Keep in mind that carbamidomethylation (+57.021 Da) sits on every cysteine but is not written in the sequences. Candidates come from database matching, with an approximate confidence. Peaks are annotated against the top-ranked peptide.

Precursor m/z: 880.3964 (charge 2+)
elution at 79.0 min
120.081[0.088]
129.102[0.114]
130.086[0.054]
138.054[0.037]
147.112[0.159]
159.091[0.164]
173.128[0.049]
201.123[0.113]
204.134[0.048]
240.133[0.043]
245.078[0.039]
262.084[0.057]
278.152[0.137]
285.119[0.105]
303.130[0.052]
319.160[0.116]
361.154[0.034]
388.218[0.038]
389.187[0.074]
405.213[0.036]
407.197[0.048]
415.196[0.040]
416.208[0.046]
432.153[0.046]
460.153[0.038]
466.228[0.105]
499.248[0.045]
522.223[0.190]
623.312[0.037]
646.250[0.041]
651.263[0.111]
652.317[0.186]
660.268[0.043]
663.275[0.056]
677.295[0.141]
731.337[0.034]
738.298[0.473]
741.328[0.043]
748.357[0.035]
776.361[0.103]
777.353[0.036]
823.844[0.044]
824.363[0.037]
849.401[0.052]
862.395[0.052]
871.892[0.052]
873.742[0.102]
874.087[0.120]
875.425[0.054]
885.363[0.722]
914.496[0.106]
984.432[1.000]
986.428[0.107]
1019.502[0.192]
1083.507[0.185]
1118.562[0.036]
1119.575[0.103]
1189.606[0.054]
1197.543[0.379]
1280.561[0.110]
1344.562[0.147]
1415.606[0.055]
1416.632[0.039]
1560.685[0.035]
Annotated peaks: 120.081: imm F, 129.102: y1-H2O, 130.086: y1-NH3, 147.112: y1, 173.128: a2, 201.123: b2, 240.133: b3-H2O, 262.084: int. M(ox)N, 278.152: y2, 303.130: int. SGSA, 361.154: int. M(ox)NV, 388.218: a5, 389.187: y3-H2O, 407.197: y3, 416.208: b5, 499.248: b6-CH4SO, 522.223: y4, 651.263: y5, 660.268: b7-NH3, 677.295: b7, 738.298: y6, 776.361: b8, 823.844: y15++, 871.892: p-NH3++, 875.425: b9, 885.363: y7, 984.432: y8, 1083.507: y9, 1197.543: y10, 1344.562: y11, 1415.606: y12
Interpretation: LSGSAM(ox)NVVFSEDEMK
Certainty: 99%
Not ruled out: none found
Modified residues: oxidation on M6 | Elemental formula: C73H118N18O28S2 | Monoisotopic mass: 1758.7804 Da | Precursor mass error: -1.2 ppm | Measured neutral mass: 1758.778 Da

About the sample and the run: organism=Homo sapiens. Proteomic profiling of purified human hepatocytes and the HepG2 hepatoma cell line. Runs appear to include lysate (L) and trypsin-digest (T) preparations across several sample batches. Note that fragmentation was by HCD.